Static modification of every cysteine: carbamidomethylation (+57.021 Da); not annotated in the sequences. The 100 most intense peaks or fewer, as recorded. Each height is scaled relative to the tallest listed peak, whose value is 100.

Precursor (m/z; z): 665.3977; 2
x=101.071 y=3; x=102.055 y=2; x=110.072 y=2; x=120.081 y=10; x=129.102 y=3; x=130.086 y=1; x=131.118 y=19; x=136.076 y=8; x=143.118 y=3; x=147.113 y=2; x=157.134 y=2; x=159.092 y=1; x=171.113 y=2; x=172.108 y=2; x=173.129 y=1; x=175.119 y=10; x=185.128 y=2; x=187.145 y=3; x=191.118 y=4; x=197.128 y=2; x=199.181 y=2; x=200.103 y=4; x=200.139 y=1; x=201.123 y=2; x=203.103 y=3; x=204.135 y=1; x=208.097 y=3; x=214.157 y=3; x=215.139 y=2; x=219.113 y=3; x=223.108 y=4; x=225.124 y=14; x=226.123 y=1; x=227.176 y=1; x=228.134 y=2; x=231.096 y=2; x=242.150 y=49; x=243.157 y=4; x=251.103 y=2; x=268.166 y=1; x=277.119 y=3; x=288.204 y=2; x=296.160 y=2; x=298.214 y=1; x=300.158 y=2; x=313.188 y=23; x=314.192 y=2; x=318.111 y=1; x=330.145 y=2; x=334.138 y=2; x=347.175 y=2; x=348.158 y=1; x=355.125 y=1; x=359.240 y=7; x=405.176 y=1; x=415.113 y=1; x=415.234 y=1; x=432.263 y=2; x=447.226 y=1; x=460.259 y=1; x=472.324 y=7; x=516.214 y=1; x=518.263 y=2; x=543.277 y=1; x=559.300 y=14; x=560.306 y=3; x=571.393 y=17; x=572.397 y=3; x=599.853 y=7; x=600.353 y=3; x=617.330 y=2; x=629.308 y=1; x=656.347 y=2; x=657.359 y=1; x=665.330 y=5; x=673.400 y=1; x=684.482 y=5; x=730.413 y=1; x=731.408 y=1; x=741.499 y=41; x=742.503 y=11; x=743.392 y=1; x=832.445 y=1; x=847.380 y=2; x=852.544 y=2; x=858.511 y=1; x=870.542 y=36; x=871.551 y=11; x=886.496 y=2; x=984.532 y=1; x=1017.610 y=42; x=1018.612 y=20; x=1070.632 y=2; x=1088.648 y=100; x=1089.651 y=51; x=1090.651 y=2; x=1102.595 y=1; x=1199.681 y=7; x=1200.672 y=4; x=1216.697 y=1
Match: LQAFEGIVIAIR - confident
Molecular formula: C62H104N16O16
Calculated mass: 1328.7816 Da
Cleavages seen: 11 of 11
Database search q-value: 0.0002
Source protein: Large ribosomal subunit protein bL19 (rplS, Q9KUF7)
Position in protein: 40-51
Protein's organism: Vibrio cholerae
Neutral mass: 1328.781 Da
Order not shown by the fragments: none
Fragment annotation:
101.071: imm Q
102.055: imm E
120.081: imm F
143.118: internal GI-CO
157.134: internal IA-CO
171.113: internal GI
172.108: internal QA-CO
175.119: y1
185.128: internal IA
191.118: internal AF-CO
200.103: internal QA
214.157: a2
219.113: internal AF
225.124: b2-NH3
242.150: b2
277.119: internal FE
288.204: y2
296.160: b3-NH3
298.214: internal IAI
300.158: internal EGI
313.188: b3
314.192: b3 M+1
330.145: internal AFE-H2O
334.138: internal FEG
348.158: internal AFE
359.240: y3
405.176: internal AFEG
432.263: a4
447.226: internal FEGI
460.259: b4
472.324: y4
571.393: y5
572.397: y5 M+1
599.853: y11-H2O 2+
600.353: y11-H2O 2+ M+1
684.482: y6
741.499: y7
742.503: y7 M+1
870.542: y8
871.551: y8 M+1
1017.610: y9
1018.612: y9 M+1
1070.632: y10-H2O
1088.648: y10
1089.651: y10 M+1
1090.651: y10 M+2
1199.681: y11-NH3
1216.697: y11

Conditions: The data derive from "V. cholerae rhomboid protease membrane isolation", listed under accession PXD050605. Organism: Vibrio cholerae O1 biovar El Tor str. N16961. Experimental condition: strain: N16961; material: membrane fraction; fraction: gel band 10. The peptides result from digestion with trypsin. Instrument for these spectra: Orbitrap Fusion Lumos.